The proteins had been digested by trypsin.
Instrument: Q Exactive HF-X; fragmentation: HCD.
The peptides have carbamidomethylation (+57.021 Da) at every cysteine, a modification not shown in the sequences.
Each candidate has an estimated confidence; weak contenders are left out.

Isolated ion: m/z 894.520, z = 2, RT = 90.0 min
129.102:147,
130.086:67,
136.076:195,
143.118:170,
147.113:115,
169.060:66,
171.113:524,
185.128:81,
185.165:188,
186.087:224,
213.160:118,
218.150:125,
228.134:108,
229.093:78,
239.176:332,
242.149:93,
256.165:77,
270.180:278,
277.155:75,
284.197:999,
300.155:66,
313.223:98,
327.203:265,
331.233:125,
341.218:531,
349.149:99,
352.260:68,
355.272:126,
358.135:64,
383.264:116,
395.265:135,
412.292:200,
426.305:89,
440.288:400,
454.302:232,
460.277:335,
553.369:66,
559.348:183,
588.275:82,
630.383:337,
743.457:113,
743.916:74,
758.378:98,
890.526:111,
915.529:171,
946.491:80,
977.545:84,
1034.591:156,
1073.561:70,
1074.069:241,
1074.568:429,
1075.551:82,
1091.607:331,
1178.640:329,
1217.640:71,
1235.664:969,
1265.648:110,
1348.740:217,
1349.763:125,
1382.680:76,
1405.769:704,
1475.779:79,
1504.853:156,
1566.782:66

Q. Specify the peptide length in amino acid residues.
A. It has 19 residues.

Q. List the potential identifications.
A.
- VAIVGLGSGGSFIAVELAK [0.99]

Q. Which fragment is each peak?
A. 284.197 is b3, 1235.664 is y13, 1405.769 is y15, 341.218 is int. AIVG, 171.113 is b2, 1074.568 is y11-NH3, 440.288 is b5, 630.383 is y6, 460.277 is y4, 1091.607 is y11, 1178.640 is y12, 270.180 is int. IVG, 327.203 is int. VGLG, 1348.740 is y14, 412.292 is a5, 185.165 is int. IV-CO, 559.348 is y5, 143.118 is a2, 1504.853 is y16, 1034.591 is y10, 129.102 is y1-H2O, 355.272 is a4, 331.233 is y3, 218.150 is y2, 213.160 is int. IV, 383.264 is b4, 147.113 is y1, 743.457 is y7, 890.526 is y8, 228.134 is int. GLG, 349.149 is int. GGSF, 313.223 is y3-H2O, 185.128 is int. AI, 743.916 is y16-H2O++, 1217.640 is y13-H2O, 130.086 is y1-NH3, 553.369 is b6, 300.155 is int. AVE

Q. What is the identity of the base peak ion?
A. The peak at m/z 284.197 comes from b3, that is, the first 3 residues (VAI), charge 1+.

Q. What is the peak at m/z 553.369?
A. m/z 553.369 = b6; the first 6 residues (VAIVGL), charge 1+.

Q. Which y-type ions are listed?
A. y1, y2, y3, y4, y5, y6, y7, y8, y10, y11, y12, y13, y14, y15 and y16.